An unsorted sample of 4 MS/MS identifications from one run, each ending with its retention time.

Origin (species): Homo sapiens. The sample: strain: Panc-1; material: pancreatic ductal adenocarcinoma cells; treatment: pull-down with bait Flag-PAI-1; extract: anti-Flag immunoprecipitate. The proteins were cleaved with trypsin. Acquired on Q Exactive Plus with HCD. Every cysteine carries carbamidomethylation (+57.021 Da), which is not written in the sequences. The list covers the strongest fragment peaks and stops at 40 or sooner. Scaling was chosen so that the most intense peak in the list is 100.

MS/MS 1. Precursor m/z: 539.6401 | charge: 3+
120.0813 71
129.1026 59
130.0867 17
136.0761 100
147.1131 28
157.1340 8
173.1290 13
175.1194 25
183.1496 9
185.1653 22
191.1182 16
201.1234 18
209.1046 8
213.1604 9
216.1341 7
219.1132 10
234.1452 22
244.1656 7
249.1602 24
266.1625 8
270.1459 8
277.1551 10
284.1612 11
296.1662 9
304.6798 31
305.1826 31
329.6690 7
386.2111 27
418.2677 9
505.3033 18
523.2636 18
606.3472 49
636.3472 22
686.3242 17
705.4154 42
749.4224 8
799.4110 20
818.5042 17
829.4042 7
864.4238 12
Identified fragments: 147.1131 (y1), 234.1452 (y2), 305.1826 (y3), 418.2677 (y4), 505.3033 (y5), 606.3472 (y6), 705.4154 (y7), 818.5042 (y8), 266.1625 (b2), 523.2636 (b5), 636.3472 (b6), 799.4110 (b7), 129.1026 (y1-H2O), 130.0867 (y1-NH3), 216.1341 (y2-H2O), 201.1234 (y4-NH3++), 185.1653 (int LV-CO), 213.1604 (int LV), 249.1602 (int IY-CO), 277.1551 (int IY), 136.0761 (imm Y)
Ranking: {"HKDAAIYLVTSLASK": "very strong, 99%"}
RT: 20.5 min

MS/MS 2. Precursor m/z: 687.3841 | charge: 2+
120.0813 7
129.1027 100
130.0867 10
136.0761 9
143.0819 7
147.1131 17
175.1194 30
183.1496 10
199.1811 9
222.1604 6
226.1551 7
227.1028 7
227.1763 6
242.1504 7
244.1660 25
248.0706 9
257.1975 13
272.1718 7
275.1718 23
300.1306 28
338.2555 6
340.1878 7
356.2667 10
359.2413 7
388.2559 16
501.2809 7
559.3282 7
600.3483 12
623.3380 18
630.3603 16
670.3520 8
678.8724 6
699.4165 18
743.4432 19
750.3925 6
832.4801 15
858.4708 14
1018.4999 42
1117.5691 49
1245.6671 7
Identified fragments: 175.1194 (y1), 359.2413 (y3), 630.3603 (y6), 743.4432 (y7), 858.4708 (y8), 1018.4999 (y9), 1117.5691 (y10), 1245.6671 (y11), 623.3380 (y11++), 257.1975 (b2), 356.2667 (b3), 338.2555 (b3-H2O), 678.8724 (precursor-NH3++)
Ranking: {"KKVCDIAAELAR": "very strong, 99%"}
RT: 13.8 min

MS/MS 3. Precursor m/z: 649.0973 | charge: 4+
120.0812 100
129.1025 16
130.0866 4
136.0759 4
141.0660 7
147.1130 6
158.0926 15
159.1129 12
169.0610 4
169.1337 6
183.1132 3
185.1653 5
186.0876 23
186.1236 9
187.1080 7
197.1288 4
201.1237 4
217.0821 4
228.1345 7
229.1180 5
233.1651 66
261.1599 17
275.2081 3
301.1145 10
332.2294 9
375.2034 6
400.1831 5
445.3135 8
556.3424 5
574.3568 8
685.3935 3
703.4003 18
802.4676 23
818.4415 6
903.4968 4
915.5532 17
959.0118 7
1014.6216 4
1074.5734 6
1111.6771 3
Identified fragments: 147.1130 (y1), 275.2081 (y2), 332.2294 (y3), 445.3135 (y4), 574.3568 (y5), 703.4003 (y6), 802.4676 (y7), 915.5532 (y8), 1014.6216 (y9), 1111.6771 (y10), 556.3424 (y10++), 818.4415 (y15++), 903.4968 (y17++), 1074.5734 (y20++), 261.1599 (b2), 375.2034 (b3), 129.1025 (y1-H2O), 130.0866 (y1-NH3), 685.3935 (y6-H2O), 959.0118 (y18-NH3++), 233.1651 (a2), 158.0926 (int NA-CO), 169.1337 (int PV-CO), 186.0876 (int NA), 186.1236 (int GK), 197.1288 (int PV), 201.1237 (int VE-CO), 217.0821 (int SE), 228.1345 (int LN), 229.1180 (int VE), 301.1145 (int NAD), 400.1831 (int NADV), 120.0812 (imm F)
Ranking: {"FLNADVQGIHSENGPVLVEELGKK": "very strong, 99%"}
RT: 22.8 min

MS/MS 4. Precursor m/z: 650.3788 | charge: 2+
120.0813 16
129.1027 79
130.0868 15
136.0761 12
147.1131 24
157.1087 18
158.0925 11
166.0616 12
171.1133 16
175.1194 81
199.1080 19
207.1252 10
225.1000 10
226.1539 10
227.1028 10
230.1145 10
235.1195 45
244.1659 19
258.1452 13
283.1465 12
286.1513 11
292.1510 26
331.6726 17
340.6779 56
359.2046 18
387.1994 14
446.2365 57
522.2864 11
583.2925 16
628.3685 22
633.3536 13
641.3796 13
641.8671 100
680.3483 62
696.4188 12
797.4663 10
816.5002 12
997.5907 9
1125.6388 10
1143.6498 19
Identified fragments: 175.1194 (y1), 816.5002 (y7), 1143.6498 (y10), 696.4188 (b6), 797.4663 (b7), 997.5907 (b9), 1125.6388 (b10), 157.1087 (y1-H2O), 158.0925 (y1-NH3), 286.1513 (y2-NH3), 387.1994 (y3-NH3), 641.3796 (precursor-H2O++), 641.8671 (precursor-NH3++)
Ranking: {"RNNVVITVTQR": "very strong, 99%"}
RT: 11.3 min